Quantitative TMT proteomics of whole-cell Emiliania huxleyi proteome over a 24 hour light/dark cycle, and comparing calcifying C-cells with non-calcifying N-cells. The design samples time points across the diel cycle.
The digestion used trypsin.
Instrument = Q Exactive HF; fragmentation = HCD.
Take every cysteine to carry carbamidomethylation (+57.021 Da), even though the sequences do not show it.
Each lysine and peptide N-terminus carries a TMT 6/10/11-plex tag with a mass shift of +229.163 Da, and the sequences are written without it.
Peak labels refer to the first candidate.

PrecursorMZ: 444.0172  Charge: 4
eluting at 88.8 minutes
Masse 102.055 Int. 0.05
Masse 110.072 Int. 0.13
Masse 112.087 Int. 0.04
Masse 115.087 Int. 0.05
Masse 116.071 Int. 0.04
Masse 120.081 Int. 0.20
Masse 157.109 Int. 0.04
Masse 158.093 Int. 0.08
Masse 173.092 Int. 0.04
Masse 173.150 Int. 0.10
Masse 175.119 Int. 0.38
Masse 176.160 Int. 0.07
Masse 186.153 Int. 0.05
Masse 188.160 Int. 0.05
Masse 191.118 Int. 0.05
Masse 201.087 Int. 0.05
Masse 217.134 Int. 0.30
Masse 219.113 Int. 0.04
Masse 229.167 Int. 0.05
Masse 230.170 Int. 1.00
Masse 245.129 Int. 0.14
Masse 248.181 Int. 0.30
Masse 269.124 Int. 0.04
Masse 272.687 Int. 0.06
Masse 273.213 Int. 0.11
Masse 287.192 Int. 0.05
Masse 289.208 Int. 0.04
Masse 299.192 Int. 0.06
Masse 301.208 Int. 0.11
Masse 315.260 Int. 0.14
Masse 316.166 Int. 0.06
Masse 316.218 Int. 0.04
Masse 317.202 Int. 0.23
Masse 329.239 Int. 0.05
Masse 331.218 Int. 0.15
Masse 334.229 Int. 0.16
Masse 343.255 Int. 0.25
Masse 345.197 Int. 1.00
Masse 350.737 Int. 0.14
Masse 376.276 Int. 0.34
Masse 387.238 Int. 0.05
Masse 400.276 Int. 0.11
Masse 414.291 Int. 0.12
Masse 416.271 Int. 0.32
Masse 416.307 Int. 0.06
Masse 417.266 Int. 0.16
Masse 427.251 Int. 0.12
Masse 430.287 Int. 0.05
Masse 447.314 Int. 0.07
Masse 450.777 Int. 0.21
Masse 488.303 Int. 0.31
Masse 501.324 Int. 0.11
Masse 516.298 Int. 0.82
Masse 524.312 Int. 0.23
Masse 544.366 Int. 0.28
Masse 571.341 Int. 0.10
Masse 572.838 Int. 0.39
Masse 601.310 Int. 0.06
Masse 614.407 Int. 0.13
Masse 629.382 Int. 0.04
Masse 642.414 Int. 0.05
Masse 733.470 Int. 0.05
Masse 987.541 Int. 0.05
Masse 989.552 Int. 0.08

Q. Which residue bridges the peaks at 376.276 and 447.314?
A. The residue mass of alanine (A) is 71.037, which matches the gap of 71.038.

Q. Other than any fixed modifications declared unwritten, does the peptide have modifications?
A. No, none to report.

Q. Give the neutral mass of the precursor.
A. The calculation (m/z − 1.00728) × 4 returns 1772.040 Da.

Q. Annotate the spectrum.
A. 376.276 y1 +K; 447.314 y2 +A; 544.366 y3 +P; 272.687 y3++; 350.737 y4++ +R; 450.777 y6++ +AE; 524.312 y7++ +F; 572.838 y8++ +P; 317.202 b1 +S; 516.298 b3 +QA; 629.382 b4 +L; 430.287 y2-NH3; 427.251 b2-H2O; 289.208 a1; 417.266 a2; 488.303 a3; 316.166 internal PFA; 601.310 internal PFAER; 102.055 immonium E; 112.087 immonium R-NH3; 120.081 immonium F; 230.170 tag ion

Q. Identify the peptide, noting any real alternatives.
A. SQALPFAERPAK (prob. 99%)

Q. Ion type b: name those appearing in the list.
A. b1, b3 and b4.

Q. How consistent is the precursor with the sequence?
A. By calculation the m/z is 444.0160, which means an error of +2.6 ppm.

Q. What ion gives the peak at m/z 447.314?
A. The identity of the m/z 447.314 peak is y2: the last 2 residues (AK), charge 1+.